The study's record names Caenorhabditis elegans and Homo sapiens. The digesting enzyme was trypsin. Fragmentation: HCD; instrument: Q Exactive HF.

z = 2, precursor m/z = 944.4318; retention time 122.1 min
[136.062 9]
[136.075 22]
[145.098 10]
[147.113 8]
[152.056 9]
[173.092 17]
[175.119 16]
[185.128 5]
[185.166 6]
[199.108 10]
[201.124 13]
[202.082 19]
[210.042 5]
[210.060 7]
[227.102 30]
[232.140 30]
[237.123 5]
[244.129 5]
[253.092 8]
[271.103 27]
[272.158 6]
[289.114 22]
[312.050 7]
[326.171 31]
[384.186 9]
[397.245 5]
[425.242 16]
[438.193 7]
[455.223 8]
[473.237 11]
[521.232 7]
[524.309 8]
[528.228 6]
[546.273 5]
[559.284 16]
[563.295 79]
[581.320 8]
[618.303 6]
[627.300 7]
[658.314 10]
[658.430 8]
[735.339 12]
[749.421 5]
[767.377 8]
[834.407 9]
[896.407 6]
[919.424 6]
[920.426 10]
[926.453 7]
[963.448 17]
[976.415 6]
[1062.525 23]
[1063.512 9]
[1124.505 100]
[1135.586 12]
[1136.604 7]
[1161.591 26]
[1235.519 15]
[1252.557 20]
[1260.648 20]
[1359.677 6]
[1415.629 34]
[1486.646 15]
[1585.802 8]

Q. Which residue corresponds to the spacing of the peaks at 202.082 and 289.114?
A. A residue mass of 87.032, that of serine (S), matches the observed gap of 87.032.

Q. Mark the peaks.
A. y1+ 175.12 | y2+ 232.14 | y5+ 521.23 | y7+ 767.38 | y8+ 896.41 | y10+ 1124.51 | y11+ 1252.56 | y12+ 1415.63 | y13+ 1486.65 | b2+ 202.08 | b3+ 289.11 | b5+ 473.24 | b3-H2O+ 271.10 | b4-H2O+ 384.19 | b5-H2O+ 455.22 | internal SLA 272.16 | immonium Y 136.08

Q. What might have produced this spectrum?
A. SNSLAYQPMEFVSSDGR, 99%